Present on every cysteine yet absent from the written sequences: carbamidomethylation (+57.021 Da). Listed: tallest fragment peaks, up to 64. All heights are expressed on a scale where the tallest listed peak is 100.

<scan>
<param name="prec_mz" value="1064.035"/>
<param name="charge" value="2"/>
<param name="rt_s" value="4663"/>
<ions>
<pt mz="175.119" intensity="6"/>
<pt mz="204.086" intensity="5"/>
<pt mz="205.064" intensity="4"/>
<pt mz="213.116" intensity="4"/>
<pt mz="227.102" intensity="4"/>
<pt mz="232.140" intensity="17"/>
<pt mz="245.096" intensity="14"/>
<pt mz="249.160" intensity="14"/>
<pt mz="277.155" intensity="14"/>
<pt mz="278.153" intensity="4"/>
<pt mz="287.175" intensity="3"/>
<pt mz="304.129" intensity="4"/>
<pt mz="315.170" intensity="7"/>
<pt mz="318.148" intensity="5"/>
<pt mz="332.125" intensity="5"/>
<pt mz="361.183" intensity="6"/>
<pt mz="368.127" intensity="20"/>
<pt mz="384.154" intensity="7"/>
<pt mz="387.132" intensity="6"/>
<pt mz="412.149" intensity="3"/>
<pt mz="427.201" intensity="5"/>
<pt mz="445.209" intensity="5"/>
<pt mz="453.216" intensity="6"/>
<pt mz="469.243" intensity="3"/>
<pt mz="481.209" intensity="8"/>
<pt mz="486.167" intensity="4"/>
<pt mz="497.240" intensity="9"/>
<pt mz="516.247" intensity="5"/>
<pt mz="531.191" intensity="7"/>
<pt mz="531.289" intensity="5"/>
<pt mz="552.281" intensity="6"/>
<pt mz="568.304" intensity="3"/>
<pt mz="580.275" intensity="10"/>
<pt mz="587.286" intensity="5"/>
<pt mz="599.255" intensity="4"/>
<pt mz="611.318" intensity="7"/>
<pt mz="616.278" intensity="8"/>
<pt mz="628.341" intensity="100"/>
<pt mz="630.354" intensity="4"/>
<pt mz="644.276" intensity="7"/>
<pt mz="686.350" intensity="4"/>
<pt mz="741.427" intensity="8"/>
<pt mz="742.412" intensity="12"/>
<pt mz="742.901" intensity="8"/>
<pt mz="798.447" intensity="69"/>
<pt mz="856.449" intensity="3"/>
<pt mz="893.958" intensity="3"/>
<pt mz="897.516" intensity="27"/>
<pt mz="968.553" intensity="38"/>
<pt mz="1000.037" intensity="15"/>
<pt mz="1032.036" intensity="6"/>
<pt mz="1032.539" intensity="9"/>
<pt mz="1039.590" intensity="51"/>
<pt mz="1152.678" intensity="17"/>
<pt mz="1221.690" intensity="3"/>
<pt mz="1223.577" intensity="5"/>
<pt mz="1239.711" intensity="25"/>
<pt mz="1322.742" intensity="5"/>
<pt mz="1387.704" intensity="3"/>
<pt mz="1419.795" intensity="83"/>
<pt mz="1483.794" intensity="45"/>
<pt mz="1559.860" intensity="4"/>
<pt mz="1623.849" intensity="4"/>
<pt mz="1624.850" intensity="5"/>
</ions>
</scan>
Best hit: LYYGM(ox)PM(ox)SLAAVGLPGLEGR
P(correct): 99%
Monoisotopic mass: 2126.0540 Da
Intensity explained: 82%
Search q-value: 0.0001
Protein: Uncharacterized protein (DPMN_108189, A0A9D4QKP6)
Location: 53-72
Precursor neutral mass: 2126.055 Da
Order taken from the database: L1-Y2, Y3-G4, P6-M7, G16-L17
Fragment matches:
- y1, 175.119
- internal GM(ox), 205.064
- y2, 232.140
- internal M(ox)P, 245.096
- a2, 249.160
- b2, 277.155
- y3, 361.183
- internal YGM(ox), 368.127
- internal YYG, 384.154
- internal PM(ox)SL, 445.209
- a4, 469.243
- b4, 497.240
- internal PM(ox)SLA, 516.247
- internal YYGM(ox), 531.191
- y5, 531.289
- b5-CH4SO, 580.275
- internal PM(ox)SLAA, 587.286
- y6-NH3, 611.318
- a5, 616.278
- y6, 628.341
- b5, 644.276
- y7, 741.427
- y8, 798.447
- y9, 897.516
- y10, 968.553
- parent-CH4SO++, 1032.036
- parent-CH4SO++ iso1, 1032.539
- y11, 1039.590
- y12, 1152.678
- y13-H2O, 1221.690
- y13, 1239.711
- y14-CH4SO, 1322.742
- y15-CH4SO, 1419.795
- y15, 1483.794
- y17-CH4SO, 1623.849
- y17-CH4SO iso1, 1624.850

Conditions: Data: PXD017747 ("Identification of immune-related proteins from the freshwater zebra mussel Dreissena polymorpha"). The origin of the sample is Dreissena polymorpha. Proteins were subjected to digestion with trypsin. Instrument of acquisition: Q Exactive HF.